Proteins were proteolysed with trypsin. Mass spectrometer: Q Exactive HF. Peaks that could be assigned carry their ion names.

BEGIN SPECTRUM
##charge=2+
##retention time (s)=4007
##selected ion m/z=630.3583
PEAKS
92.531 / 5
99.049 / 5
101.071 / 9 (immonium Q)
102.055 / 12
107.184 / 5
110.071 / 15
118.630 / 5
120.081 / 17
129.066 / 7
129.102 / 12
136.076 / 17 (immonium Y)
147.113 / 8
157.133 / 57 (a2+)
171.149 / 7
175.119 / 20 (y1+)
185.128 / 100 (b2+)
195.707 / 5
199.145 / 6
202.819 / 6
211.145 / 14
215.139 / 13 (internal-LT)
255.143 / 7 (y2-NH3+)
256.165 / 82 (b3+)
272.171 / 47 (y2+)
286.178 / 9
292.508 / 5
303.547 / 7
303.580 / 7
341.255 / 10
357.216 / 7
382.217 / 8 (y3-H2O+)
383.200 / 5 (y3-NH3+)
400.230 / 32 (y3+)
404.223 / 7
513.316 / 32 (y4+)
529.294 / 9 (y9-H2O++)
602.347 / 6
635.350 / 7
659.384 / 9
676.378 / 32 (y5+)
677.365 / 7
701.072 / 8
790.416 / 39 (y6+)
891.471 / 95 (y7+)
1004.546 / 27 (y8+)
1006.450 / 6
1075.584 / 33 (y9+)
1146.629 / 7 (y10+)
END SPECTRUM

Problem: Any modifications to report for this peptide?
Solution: No, none to report.

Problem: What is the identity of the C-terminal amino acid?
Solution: Arginine (R)

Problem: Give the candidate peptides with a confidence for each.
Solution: LAALTNYLQPR (99%)